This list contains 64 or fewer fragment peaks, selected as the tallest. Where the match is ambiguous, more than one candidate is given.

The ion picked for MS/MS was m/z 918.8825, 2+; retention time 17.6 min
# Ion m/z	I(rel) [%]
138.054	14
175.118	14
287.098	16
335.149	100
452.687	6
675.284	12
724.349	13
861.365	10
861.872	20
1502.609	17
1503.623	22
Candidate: DGNVTC[Carbamidomethyl]ERETPGADC[Carbamidomethyl]R 90%
Mass error: -1.2 ppm
Share of listed intensity explained: 86%
Backbone bonds with an ion: 5 of 15
Protein: Fascin (FSCN1, A0A3Q2LLZ6)
Organism: Equus caballus
Precursor neutral mass: 1835.750 Da
Order taken from the database: G2-N3, V4-T10, P11-D14
Explained peaks:
mz,ion
175.118,y_1
335.149,y_2
675.284,y_6
861.365,y_15^2
287.098,b_3
1502.609,b_14
861.872,y_15^2+i
1503.623,b_14+i

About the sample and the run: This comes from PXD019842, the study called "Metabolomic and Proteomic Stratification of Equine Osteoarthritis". Sample: Equus caballus. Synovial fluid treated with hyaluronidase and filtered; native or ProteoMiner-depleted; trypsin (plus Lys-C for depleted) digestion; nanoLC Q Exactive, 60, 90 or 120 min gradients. The sample: material: synovial fluid; extract: ProteoMiner depleted. Digestion of the proteins employed trypsin. These spectra were measured on Q Exactive.